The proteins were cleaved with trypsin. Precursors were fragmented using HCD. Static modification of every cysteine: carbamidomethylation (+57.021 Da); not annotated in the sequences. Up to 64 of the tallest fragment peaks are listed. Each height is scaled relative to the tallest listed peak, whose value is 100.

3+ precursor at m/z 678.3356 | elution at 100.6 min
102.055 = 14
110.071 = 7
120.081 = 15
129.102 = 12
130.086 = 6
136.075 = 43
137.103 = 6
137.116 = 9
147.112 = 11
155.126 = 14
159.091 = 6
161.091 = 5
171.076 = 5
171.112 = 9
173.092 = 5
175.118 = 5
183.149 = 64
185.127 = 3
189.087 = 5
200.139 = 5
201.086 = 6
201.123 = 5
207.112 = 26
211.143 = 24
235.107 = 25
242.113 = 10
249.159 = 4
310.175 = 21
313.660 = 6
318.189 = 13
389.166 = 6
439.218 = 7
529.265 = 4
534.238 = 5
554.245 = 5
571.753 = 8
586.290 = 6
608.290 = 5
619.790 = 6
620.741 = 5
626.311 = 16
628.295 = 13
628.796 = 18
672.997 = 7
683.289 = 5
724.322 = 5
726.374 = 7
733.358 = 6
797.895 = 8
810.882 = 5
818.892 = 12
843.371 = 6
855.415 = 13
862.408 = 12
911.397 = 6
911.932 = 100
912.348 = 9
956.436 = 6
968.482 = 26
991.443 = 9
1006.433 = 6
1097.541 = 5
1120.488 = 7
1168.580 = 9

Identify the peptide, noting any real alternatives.
PIWQRPSKEVEEDEYK, high, 99%

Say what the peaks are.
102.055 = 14 E immonium
110.071 = 7 unknown
120.081 = 15 unknown
129.102 = 12 y1-H2O
130.086 = 6 y1-NH3
136.075 = 43 Y immonium
137.103 = 6 unknown
137.116 = 9 unknown
147.112 = 11 y1
155.126 = 14 unknown
159.091 = 6 W immonium
161.091 = 5 unknown
171.076 = 5 unknown
171.112 = 9 unknown
173.092 = 5 unknown
175.118 = 5 unknown
183.149 = 64 a2
185.127 = 3 unknown
189.087 = 5 unknown
200.139 = 5 unknown
201.086 = 6 unknown
201.123 = 5 unknown
207.112 = 26 unknown
211.143 = 24 b2
235.107 = 25 unknown
242.113 = 10 unknown
249.159 = 4 unknown
310.175 = 21 y2
313.660 = 6 unknown
318.189 = 13 unknown
389.166 = 6 unknown
439.218 = 7 y3
529.265 = 4 unknown
534.238 = 5 unknown
554.245 = 5 y4
571.753 = 8 unknown
586.290 = 6 unknown
608.290 = 5 y14+++
619.790 = 6 unknown
620.741 = 5 unknown
626.311 = 16 unknown
628.295 = 13 unknown
628.796 = 18 unknown
672.997 = 7 unknown
683.289 = 5 y5
724.322 = 5 unknown
726.374 = 7 unknown
733.358 = 6 unknown
797.895 = 8 b13++
810.882 = 5 unknown
818.892 = 12 y13++
843.371 = 6 unknown
855.415 = 13 unknown
862.408 = 12 b14++
911.397 = 6 y7
911.932 = 100 y14++
912.348 = 9 unknown
956.436 = 6 unknown
968.482 = 26 y15++
991.443 = 9 unknown
1006.433 = 6 unknown
1097.541 = 5 unknown
1120.488 = 7 unknown
1168.580 = 9 unknown